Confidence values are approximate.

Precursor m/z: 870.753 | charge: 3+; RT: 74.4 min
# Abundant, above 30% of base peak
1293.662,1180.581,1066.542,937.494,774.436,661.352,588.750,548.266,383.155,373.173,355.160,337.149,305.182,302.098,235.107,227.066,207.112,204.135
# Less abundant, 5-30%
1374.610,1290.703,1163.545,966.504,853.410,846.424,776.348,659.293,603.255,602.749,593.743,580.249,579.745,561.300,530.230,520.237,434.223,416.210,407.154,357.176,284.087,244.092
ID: EDGVFM(ox)KDEHLLNEYILNETGK (near certain, 99%)
PTMs: oxidation on M6 | Molecular formula: C114H176N28O40S | Theoretical neutral mass: 2609.2319 Da | Share of listed intensity explained: 76% | Precursor neutral mass: 2609.237 Da | Order not fixed by the main ion series: E1-G3, V4-H10, G21-K22
Interpreted peaks:
mz,ion
204.135,y2
227.066,b2-H2O
244.092,int(NE)
284.087,b3-H2O
302.098,b3
305.182,y3
355.160,int(KDE-H2O)
357.176,int(LNE)
373.173,int(KDE)
383.155,b4-H2O
407.154,int(NEY)
416.210,y4-H2O
434.223,y4
520.237,int(LNEY)
530.230,b5-H2O
548.266,y5
593.743,b10-H2O²⁺
602.749,b10²⁺
603.255,b10²⁺ isotope
659.293,b11²⁺
661.352,y6
774.436,y7
937.494,y8
1066.542,y9
1163.545,y10-NH3
1180.581,y10
1293.662,y11

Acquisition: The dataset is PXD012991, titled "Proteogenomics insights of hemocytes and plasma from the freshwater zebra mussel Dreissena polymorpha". The sample was obtained from Dreissena polymorpha. Proteins were subjected to digestion with trypsin. For these measurements the instrument was Q Exactive.